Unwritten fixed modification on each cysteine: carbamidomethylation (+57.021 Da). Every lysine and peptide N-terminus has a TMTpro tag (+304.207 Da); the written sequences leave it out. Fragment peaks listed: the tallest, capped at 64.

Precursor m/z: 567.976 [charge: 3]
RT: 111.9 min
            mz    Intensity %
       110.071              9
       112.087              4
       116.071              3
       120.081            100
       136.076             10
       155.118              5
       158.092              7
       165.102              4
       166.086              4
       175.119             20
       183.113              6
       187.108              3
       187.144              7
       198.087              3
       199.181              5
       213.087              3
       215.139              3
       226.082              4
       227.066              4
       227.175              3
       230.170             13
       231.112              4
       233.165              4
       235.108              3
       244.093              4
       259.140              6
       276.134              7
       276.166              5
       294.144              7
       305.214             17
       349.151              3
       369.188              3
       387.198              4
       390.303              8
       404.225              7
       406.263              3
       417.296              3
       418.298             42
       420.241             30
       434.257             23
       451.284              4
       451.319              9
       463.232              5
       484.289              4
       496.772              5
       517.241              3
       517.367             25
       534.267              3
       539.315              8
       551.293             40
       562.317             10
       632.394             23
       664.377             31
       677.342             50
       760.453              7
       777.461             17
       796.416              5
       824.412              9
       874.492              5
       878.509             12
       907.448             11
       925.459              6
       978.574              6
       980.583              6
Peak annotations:
- immonium R-NH3, 112.09
- immonium F, 120.08
- y1-NH3, 158.09
- y1, 175.12
- int. TL-CO, 187.14
- int. LI-CO, 199.18
- int. TL, 215.14
- int. LI, 227.18
- int. QD, 244.09
- y2-NH3, 259.14
- int. FQ, 276.13
- y2, 276.17
- tag ion, 305.21
- y3-NH3, 387.20
- y3, 404.23
- a1, 406.26
- b1, 434.26
- y4-NH3, 534.27
- y4, 551.29
- b2, 562.32
- y5, 664.38
- b3, 677.34
- y6, 777.46
- a4, 796.42
- b4, 824.41
- y7, 878.51
- b5-H2O, 907.45
- b5, 925.46
First choice: EQDFTLIFQTR
Confidence: 99%
Formula: C71[13C]7H121N17[15N]2O23; Calculated mass: 1700.9058 Da; Backbone bonds with an ion: 10 of 10; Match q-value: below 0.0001; Source protein: Ubiquitin carboxyl-terminal hydrolase 19 (USP19, O94966); Species: Homo sapiens; Neutral mass: 1700.906 Da

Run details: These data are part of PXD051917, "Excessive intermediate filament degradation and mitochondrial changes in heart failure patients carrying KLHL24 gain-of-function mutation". The material is from Homo sapiens. The sample was digested using trypsin. Instrument used: Orbitrap Exploris 480. Fragmentation used: HCD.